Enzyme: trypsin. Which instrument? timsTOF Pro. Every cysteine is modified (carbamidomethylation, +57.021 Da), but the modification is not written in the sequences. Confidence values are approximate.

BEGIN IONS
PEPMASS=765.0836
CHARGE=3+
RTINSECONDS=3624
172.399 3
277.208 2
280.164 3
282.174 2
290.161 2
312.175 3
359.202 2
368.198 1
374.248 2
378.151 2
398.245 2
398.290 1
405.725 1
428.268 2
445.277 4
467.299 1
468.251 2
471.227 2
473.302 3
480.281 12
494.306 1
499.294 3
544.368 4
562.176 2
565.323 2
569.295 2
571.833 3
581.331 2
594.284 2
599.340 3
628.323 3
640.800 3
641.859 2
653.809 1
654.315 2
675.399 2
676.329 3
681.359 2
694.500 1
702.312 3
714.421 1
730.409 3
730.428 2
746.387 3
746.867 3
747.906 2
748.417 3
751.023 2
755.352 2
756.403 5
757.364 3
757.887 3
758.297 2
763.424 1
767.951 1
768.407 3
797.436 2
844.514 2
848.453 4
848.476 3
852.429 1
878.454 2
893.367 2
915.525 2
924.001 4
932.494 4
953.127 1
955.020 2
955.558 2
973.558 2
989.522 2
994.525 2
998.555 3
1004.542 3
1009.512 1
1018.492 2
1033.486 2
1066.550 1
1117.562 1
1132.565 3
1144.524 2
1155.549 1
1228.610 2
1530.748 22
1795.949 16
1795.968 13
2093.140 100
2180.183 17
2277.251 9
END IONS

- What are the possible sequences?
  #1 LSPSLTTVSQHGIEIGEVAAKR (0.99)

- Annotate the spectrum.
  y(3) = 374.248, y(7) = 730.428, y(11)^2 = 571.833, y(14)^2 = 747.906, y(15)^2 = 797.436, y(17) = 1795.968, y(18)^2 = 955.020, y(19)^2 = 998.555, y(20) = 2093.140, y(21) = 2180.183, b(6) = 599.340, y(4)-NH3 = 428.268, y(19)-H2O^2 = 989.522, b(3)-H2O = 280.164, b(5)-H2O = 480.281, b(6)-H2O = 581.331

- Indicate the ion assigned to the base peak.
  At m/z 2093.140: y(20), corresponding to the last 20 residues (PSLTTVSQHGIEIGEVAAKR), charge 1+.

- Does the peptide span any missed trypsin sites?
  n = 1; after K21.

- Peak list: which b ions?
  b6.

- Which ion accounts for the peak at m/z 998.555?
  The peak at m/z 998.555 comes from y(19)^2, that is, the last 19 residues (SLTTVSQHGIEIGEVAAKR), charge 2+.